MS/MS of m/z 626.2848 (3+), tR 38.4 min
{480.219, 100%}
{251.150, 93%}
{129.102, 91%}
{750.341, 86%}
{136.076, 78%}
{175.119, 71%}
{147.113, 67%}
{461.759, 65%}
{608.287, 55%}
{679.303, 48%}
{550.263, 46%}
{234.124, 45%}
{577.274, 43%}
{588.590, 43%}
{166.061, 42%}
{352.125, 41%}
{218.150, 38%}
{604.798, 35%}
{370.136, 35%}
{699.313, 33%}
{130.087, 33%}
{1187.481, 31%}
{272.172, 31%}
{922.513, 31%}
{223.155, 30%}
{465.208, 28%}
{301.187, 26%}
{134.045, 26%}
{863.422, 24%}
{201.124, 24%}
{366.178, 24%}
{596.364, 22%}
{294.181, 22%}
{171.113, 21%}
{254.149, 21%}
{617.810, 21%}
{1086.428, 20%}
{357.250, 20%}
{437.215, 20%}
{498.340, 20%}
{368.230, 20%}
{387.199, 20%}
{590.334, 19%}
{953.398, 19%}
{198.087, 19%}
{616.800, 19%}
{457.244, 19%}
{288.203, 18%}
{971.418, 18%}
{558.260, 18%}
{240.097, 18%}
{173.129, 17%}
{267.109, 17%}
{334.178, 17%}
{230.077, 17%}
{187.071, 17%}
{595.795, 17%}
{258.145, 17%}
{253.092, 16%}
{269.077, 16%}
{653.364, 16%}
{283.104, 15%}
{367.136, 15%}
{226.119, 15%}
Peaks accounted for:
134.05  y1 +D
1086.43  y9
1187.48  y10 +T
699.31  y12(2+) +PL
588.59  y15(3+) +HDN
251.15  b2 +LH
366.18  b3 +D
480.22  b4 +N
577.27  b5 +P
187.07  y2-H2O
953.40  y8-H2O
387.20  b7-H2O(2+)
223.16  a2
367.14  HDN internal
Candidate: LHDNPLTDENKEHEAD
Chance of being right: 99%
PTMs: none
Molecular formula: C77H117N23O32
Calculated monoisotopic mass: 1875.8235 Da
Share of listed intensity explained: 25%
Measured neutral mass: 1875.833 Da
Cleavage: one end was not made by the enzyme
Order not shown by the fragments: D8-A15

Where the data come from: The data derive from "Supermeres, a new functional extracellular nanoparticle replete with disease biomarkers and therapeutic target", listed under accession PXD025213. Organism: Homo sapiens. Protein digestion was performed with trypsin. Data were collected with HCD fragmentation on Q Exactive Plus.